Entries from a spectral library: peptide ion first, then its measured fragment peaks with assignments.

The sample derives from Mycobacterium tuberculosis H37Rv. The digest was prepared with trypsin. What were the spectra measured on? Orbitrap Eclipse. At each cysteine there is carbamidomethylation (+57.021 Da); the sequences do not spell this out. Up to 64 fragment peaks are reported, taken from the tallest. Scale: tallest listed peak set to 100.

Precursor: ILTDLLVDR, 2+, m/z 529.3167
110.071 | 3
120.081 | 7
121.028 | 7
129.102 | 4
136.075 | 4
142.122 | 4
159.076 | 3
169.097 | 3
169.133 | 4
175.119 | 24 y1
181.661 | 5
183.113 | 5
186.123 | 5
187.071 | 3
187.144 | 22 internal LT-28
197.128 | 7 internal LT-18
199.180 | 44 a2
201.123 | 4
215.139 | 11 internal LT
217.136 | 3
227.175 | 14 b2
228.135 | 3
232.140 | 6
242.150 | 4
288.119 | 7
288.203 | 6
290.146 | 3 y2
298.105 | 3
303.178 | 13
330.166 | 5 internal LTD
383.193 | 11
389.213 | 8 y3
401.201 | 4
401.288 | 5
402.246 | 20
411.188 | 19
443.249 | 5 b4
463.769 | 8 y8-18^2+
468.298 | 3
501.361 | 3
502.299 | 15 y4
511.258 | 3
515.331 | 23
520.313 | 5 p-18^2+
542.229 | 5
614.400 | 4
615.388 | 29 y5
646.372 | 15
712.425 | 4
713.398 | 5
728.442 | 16
729.445 | 30
730.422 | 24 y6
814.435 | 4 y7-17
831.459 | 100 y7
831.639 | 3
841.448 | 5
841.545 | 3
842.527 | 28
911.467 | 3
926.538 | 5 y8-18
943.577 | 13
944.549 | 22 y8
953.569 | 4
Certainty: firm

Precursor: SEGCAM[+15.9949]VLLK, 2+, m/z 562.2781
126.055 | 24
129.102 | 18 y1-18
130.086 | 15 y1-17
147.113 | 30 y1
154.050 | 28
157.134 | 6
171.077 | 27
173.128 | 14
175.119 | 28
181.665 | 12
185.056 | 11
187.144 | 13
189.087 | 100 a2
201.123 | 6
203.067 | 7
217.082 | 46 b2
229.130 | 11
231.061 | 12
235.075 | 16
260.197 | 22 y2
274.104 | 9 b3
289.097 | 7 internal GCA
299.134 | 8
314.099 | 20
318.149 | 8 internal AM[+15.9949]V
319.161 | 11
332.109 | 14
360.194 | 6 internal M[+15.9949]VL
373.282 | 23 y3
387.202 | 7
388.182 | 6
413.167 | 7
425.732 | 10 y7^2+
431.234 | 8 internal AM[+15.9949]VL
448.206 | 7
472.351 | 19 y4
482.226 | 34
527.263 | 6
532.286 | 7
534.279 | 12
535.202 | 9
544.287 | 15
545.270 | 11
547.157 | 6
555.385 | 8 y5-64
584.288 | 12
595.311 | 26
619.385 | 11 y5
626.425 | 21 y6-64
648.289 | 10
661.318 | 6
662.315 | 10
674.379 | 8
690.423 | 40 y6
694.378 | 55
775.410 | 6
786.456 | 10 y7-64
793.446 | 18
843.475 | 61 y8-64
850.453 | 11 y7
887.493 | 7
888.491 | 11
894.495 | 7
907.474 | 78 y8
Certainty: firm